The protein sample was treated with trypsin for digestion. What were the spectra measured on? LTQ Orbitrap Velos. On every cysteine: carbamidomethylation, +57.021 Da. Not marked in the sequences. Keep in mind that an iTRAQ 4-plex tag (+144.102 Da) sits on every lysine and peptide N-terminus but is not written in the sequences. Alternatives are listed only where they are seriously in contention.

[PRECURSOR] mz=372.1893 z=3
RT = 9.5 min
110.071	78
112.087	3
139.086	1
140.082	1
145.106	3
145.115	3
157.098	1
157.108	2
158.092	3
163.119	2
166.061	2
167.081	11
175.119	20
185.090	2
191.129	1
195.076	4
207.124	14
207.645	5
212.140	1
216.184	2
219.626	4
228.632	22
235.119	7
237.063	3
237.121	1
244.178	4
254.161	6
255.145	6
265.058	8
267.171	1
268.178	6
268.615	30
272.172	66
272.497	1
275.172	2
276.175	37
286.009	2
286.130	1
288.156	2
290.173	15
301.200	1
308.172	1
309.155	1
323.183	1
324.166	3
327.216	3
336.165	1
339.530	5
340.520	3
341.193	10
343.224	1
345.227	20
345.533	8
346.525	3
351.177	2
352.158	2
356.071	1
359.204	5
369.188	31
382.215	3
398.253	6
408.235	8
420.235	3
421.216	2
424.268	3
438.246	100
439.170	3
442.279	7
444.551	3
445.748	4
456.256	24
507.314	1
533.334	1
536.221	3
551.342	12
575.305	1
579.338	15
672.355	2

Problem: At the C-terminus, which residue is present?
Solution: Arginine [R].

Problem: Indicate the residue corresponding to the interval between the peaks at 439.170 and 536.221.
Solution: A residue mass of 97.053, that of proline (P), matches the observed gap of 97.051.

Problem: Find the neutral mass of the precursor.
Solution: It is 1113.546 Da, since (m/z − 1.00728) × 3 gives that value.

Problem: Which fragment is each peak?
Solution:
imm H	110.071
imm R-NH3	112.087
intact tag	145.106
y1-H2O	157.108
y1-NH3	158.092
y1	175.119
int(PH-CO)	207.124
a1	216.184
y4-H3PO4++	219.626
int(PH)	235.119
int(PS[+79.9663]-CO)	237.063
b1	244.178
y2-H2O	254.161
y2-NH3	255.145
int(PS[+79.9663])	265.058
y4++	268.615
y2	272.172
y5-H3PO4++	288.156
b4++	290.173
b2-H2O	327.216
int(TPH)	336.165
parent-H3PO4+++	339.530
y3-H3PO4	341.193
b2	345.227
b3-H2O	424.268
y4-H3PO4	438.246
y3	439.170
b3	442.279
y4	536.221
a4	551.342
y5-H3PO4	575.305
b4	579.338
y6-H3PO4	672.355

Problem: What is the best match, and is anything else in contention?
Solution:
  VTPHPS[+79.9663]PR: 99%